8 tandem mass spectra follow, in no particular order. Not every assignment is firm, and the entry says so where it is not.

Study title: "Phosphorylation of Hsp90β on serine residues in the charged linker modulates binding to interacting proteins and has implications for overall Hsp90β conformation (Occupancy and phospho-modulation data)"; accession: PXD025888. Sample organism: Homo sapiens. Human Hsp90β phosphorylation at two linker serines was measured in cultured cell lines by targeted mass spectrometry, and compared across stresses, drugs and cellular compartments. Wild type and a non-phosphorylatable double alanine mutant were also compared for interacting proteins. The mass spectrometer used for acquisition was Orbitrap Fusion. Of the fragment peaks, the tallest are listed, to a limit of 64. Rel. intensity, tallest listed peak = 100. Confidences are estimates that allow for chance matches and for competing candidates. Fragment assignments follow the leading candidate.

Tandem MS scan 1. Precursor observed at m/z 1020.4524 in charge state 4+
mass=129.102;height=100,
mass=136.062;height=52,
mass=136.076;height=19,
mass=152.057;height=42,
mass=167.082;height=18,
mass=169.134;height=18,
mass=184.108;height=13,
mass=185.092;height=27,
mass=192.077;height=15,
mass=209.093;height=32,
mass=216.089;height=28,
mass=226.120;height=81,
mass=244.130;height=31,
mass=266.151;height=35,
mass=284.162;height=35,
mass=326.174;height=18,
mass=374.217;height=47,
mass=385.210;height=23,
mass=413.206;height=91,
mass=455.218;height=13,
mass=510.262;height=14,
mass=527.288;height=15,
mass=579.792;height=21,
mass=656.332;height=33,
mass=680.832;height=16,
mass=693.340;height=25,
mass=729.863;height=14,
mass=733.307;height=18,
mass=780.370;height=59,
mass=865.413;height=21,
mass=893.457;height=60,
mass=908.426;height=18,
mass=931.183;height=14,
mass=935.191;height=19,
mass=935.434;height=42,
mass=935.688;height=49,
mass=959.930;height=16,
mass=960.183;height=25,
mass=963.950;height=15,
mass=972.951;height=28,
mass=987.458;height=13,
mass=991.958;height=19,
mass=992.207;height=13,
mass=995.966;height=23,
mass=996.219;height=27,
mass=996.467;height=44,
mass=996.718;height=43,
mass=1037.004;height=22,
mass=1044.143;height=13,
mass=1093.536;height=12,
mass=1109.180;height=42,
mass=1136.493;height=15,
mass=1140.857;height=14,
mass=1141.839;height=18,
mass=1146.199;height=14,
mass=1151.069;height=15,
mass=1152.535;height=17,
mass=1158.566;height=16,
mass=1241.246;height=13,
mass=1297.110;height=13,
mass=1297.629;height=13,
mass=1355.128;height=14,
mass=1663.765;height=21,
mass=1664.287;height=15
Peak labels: none made
Interpretation: none found

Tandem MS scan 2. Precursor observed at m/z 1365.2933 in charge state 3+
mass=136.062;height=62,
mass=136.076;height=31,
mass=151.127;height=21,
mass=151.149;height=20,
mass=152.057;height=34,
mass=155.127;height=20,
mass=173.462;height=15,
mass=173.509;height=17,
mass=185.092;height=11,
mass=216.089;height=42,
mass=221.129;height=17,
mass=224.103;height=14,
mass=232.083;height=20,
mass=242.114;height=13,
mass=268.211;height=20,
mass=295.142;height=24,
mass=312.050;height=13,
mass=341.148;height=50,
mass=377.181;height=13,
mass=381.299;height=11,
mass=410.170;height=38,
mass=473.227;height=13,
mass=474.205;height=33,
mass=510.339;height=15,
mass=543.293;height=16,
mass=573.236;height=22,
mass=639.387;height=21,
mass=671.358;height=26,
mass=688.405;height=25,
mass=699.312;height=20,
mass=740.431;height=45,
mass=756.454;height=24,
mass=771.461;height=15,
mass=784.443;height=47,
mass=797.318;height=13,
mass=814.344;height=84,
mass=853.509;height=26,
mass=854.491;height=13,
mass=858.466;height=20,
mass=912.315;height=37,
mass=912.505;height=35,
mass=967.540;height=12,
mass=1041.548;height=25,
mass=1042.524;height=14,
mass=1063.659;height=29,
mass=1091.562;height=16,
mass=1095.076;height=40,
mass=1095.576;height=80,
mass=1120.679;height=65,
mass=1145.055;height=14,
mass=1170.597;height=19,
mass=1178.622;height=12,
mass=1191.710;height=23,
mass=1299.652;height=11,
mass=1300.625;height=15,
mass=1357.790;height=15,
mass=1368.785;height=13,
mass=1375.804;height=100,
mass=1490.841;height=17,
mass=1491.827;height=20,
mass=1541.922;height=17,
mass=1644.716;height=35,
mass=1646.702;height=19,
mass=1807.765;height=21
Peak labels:
mz,ion
155.127,y1
268.211,y2
381.299,y3
510.339,y4
639.387,y5
740.431,y6
853.509,y7
1063.659,y9
1120.679,y10
1191.710,y11
1375.804,y13
688.405,y13++
1490.841,y14
858.466,y16++
543.293,b4
671.358,b5
784.443,b6
912.505,b7
1041.548,b8
1170.597,b9
1299.652,b10
1644.716,b13
1807.765,b14
1357.790,y13-H2O
1095.076,y21-H3PO4++
1646.702,y29-H2O++
699.312,b11-NH3++
814.344,b13-NH3++
756.454,a6
185.092,internal PS
224.103,internal PGS-H2O
242.114,internal PGS
341.148,internal PQD
377.181,internal TFQ
473.227,internal LTEE
136.076,imm. Y
1095.576,y21-H3PO4++ M+1
1491.827,y14 M+1
Interpretation: R[+10.0083]TFQQIQEEEDDDYPGSYS[+79.9663]PQDPSAGPLLTEELIK[+8.0142] [leaning, 80%] or R[+10.0083]TFQQIQEEEDDDYPGS[+79.9663]YSPQDPSAGPLLTEELIK[+8.0142] [doubtful, 20%]
The fragments leave the site open.

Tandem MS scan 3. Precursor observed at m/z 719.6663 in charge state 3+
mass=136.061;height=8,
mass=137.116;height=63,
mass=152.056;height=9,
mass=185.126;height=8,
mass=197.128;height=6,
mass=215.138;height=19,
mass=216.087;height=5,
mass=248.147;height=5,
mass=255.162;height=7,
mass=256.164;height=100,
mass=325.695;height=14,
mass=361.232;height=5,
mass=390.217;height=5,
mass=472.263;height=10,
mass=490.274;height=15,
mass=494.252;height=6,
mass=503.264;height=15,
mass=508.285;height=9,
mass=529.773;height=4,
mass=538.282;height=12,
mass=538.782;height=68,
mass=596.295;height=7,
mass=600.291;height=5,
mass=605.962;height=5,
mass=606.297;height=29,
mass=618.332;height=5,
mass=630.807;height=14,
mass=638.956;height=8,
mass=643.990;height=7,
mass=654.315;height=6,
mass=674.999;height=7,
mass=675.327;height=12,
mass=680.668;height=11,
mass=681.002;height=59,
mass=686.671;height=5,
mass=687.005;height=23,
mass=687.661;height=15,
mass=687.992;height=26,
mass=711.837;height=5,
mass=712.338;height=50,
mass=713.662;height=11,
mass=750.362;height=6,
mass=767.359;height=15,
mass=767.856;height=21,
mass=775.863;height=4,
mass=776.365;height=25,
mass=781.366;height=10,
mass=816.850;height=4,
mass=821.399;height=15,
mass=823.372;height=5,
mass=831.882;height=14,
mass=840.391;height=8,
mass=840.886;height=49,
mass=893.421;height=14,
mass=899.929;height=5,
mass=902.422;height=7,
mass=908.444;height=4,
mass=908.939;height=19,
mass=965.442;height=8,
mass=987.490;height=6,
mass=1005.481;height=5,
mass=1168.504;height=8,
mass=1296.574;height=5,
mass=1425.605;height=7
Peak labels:
mz,ion
185.126,y1
256.164,y2
325.695,y5++
390.217,y6++
503.264,y8++
538.782,y9++
596.295,y10++
638.956,y15+++
508.285,b4
529.773,y9-H2O++
630.807,y11-H3PO4++
712.338,y12-H3PO4++
776.365,y13-H3PO4++
840.886,y14-H3PO4++
908.939,y15-H3PO4++
361.232,b3-H2O
490.274,b4-H2O
618.332,b5-H2O
902.422,b15-H3PO4++
215.138,a2
687.005,precursor-H3PO4+++
713.662,precursor-H2O+++
538.282,internal EEIR[+10.0083]
750.362,internal PEEIR[+10.0083]D
Interpretation: ELK[+8.0142]EQYS[+79.9663]DAPEEIR[+10.0083]DAR[+10.0083] [confident, 99%]

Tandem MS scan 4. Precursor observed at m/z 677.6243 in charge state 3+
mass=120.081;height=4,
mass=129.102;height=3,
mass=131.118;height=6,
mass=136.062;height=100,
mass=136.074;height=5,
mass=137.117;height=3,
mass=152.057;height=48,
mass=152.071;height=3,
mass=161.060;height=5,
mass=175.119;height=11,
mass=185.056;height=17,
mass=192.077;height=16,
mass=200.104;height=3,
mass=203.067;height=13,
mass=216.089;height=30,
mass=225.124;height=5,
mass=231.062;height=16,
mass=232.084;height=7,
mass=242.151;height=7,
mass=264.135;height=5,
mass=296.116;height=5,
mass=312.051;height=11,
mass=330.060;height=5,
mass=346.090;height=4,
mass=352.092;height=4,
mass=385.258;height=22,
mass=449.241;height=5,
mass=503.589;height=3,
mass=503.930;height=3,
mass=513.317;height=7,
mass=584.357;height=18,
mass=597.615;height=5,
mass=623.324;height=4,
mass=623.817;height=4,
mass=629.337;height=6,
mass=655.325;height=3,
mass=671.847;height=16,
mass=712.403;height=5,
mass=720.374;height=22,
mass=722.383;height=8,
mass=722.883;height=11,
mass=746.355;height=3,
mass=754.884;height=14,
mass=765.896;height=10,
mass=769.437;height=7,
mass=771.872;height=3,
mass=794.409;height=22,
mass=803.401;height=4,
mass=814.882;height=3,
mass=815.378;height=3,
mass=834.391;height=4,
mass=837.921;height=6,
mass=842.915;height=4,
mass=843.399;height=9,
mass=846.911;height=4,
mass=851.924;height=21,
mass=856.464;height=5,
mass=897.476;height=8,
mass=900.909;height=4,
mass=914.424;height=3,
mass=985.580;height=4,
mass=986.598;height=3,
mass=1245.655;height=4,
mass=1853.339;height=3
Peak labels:
mz,ion
175.119,y1
385.258,y3
513.317,y4
584.357,y5
712.403,y6
769.437,y7
856.464,y8
814.882,y15++
843.399,y16++
900.909,y17++
231.062,b2
346.090,b3
722.383,y14-H3PO4++
765.896,y15-H3PO4++
794.409,y16-H3PO4++
834.391,y16-H2O++
851.924,y17-H3PO4++
203.067,a2
120.081,imm. F
722.883,y14-H3PO4++ M+1
815.378,y15++ M+1
Interpretation: DDDGSSARGS[+79.9663]FSGQAQPLR [leaning, 65%] or DDDGSS[+79.9663]ARGSFSGQAQPLR [doubtful, 25%]
The fragments leave the site open.

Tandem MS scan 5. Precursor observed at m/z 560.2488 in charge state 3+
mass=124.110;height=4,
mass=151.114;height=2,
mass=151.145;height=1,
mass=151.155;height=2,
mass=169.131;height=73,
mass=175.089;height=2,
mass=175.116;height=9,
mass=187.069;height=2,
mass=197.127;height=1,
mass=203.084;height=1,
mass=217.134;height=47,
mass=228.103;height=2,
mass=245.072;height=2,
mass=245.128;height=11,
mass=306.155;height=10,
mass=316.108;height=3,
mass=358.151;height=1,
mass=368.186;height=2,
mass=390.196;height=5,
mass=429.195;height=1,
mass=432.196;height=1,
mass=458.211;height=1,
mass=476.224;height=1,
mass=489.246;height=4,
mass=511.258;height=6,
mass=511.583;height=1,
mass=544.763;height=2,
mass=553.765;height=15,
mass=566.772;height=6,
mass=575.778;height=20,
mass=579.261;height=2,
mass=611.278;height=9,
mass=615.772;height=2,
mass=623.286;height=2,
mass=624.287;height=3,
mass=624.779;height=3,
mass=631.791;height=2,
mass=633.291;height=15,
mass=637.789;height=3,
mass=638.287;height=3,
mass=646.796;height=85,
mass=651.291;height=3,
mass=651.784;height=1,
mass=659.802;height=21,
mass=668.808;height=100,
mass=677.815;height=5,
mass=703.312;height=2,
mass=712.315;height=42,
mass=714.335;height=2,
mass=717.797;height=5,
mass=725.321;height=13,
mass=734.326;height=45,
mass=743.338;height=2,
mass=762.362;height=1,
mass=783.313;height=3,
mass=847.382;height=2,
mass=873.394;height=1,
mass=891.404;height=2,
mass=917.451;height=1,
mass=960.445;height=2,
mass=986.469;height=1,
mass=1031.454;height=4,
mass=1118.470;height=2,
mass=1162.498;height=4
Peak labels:
mz,ion
175.116,y1
306.155,y2
717.797,y11++
783.313,y12++
245.128,b2
476.224,y4-H3PO4
623.286,y5-H3PO4
390.196,y6-H3PO4++
511.258,y8-H3PO4++
575.778,y9-H3PO4++
633.291,y10-H3PO4++
668.808,y11-H3PO4++
734.326,y12-H3PO4++
217.134,a2
175.089,internal MA-CO
187.069,internal AD
203.084,internal MA
245.072,internal DE
316.108,internal ADE
358.151,internal DEL
429.195,internal ADEL
Interpretation: LMADELERFTS[+79.9663]MR [leaning, 75%] or LMADELERFT[+79.9663]SMR [doubtful, 25%]
The fragments leave the site open.

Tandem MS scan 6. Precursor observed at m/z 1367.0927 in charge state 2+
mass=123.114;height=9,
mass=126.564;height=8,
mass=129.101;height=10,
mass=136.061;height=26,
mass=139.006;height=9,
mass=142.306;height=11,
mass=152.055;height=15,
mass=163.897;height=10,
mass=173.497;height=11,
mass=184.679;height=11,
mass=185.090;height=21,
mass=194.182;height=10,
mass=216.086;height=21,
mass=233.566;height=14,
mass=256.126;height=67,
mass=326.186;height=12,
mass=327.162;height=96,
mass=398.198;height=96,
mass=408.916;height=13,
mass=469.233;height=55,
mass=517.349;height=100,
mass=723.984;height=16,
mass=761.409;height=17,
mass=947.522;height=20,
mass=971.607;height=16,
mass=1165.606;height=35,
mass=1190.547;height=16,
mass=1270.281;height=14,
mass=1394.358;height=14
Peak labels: none made
Interpretation: no peptide assigned

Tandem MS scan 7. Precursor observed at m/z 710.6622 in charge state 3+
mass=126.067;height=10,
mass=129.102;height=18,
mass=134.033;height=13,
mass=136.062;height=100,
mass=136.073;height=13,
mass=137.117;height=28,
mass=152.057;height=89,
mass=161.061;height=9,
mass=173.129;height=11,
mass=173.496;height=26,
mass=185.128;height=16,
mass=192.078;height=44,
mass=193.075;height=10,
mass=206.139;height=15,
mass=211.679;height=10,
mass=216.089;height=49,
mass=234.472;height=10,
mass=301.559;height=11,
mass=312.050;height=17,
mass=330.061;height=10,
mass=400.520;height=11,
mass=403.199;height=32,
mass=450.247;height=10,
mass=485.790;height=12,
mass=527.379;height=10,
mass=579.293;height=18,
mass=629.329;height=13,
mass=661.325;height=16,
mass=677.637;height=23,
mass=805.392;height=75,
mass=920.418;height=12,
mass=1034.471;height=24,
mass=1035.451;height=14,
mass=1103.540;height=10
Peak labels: none made
Interpretation: unidentified

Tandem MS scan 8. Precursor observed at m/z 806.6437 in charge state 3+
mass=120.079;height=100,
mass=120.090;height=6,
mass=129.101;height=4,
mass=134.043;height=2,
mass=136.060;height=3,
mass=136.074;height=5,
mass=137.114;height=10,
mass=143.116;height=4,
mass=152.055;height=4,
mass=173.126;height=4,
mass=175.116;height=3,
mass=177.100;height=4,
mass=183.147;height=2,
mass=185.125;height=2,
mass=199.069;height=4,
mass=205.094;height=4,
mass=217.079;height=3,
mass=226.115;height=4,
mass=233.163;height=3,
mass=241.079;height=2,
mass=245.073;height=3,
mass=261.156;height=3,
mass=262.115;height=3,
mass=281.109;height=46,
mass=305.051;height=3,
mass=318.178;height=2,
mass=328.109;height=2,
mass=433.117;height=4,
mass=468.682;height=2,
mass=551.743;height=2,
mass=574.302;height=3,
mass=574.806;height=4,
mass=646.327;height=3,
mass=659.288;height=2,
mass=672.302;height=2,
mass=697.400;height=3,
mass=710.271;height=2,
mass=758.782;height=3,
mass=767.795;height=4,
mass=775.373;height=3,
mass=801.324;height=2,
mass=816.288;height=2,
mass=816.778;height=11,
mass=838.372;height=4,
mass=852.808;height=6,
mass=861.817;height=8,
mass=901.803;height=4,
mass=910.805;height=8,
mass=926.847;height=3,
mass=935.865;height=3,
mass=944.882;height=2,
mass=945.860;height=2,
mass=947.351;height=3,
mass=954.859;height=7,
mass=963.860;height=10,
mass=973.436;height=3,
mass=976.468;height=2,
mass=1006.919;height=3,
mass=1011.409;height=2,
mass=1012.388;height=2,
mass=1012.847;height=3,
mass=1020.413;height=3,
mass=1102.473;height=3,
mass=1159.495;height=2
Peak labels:
mz,ion
134.043,y1
281.109,y2
245.073,b2
646.327,b5
775.373,b6
816.778,b13++
910.805,b15++
1012.847,b17++
973.436,b8-H3PO4
1102.473,b9-H3PO4
551.743,b9-H3PO4++
710.271,b12-H3PO4++
767.795,b13-H3PO4++
861.817,b15-H3PO4++
901.803,b15-H2O++
963.860,b17-H3PO4++
1020.413,b18-H3PO4++
217.079,a2
177.100,internal GF-CO
205.094,internal GF
233.163,internal LF-CO
261.156,internal LF
262.115,internal GFG
318.178,internal FGL
433.117,internal SDDD
120.079,imm. F
Interpretation: DEK[+8.0142]K[+8.0142]EES[+79.9663]EESDDDMGFGLFD [fairly confident, 85%] or DEK[+8.0142]K[+8.0142]EESEES[+79.9663]DDDMGFGLFD [doubtful, 10%]
The fragments leave the site open.